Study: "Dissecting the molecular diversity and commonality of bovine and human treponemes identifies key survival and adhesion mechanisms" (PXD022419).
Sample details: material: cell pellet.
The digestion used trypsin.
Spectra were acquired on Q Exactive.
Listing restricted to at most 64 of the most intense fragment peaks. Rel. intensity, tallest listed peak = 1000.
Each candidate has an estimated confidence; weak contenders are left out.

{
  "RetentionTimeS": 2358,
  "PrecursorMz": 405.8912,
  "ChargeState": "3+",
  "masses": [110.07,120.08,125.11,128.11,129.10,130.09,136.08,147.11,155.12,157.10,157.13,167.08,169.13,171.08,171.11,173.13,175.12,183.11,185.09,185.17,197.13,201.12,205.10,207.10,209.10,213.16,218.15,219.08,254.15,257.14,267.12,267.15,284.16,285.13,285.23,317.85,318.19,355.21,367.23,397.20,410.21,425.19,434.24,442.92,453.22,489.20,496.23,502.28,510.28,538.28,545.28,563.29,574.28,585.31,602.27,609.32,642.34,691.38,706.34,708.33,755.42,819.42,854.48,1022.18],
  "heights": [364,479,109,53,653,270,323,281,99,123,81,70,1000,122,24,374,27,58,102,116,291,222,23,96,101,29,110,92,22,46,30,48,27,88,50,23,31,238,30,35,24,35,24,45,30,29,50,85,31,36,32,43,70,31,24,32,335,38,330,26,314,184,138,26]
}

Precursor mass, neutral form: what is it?
Take the m/z, subtract 1.00728, multiply what remains by 3, and you get 1214.652 Da.

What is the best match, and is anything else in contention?
- LSPVLGM(+15.99)FHAK	very strong, 99%

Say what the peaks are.
y1: 147.11
y2: 218.15
y3: 355.21
y4: 502.28
y6: 706.34
y7: 819.42
y7++: 410.21
b2: 201.12
y1-H2O: 129.10
y1-NH3: 130.09
y6-CH4SO: 642.34
y7-CH4SO: 755.42
b2-H2O: 183.11
a2: 173.13
internal SPV: 284.16
internal GM(+15.99)FH: 489.20
imm(H): 110.07
imm(F): 120.08

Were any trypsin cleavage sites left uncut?
Zero missed sites.

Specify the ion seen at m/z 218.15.
The signal at m/z 218.15 is annotated y2: the last 2 residues (AK), charge 1+.

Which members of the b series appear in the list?
b2.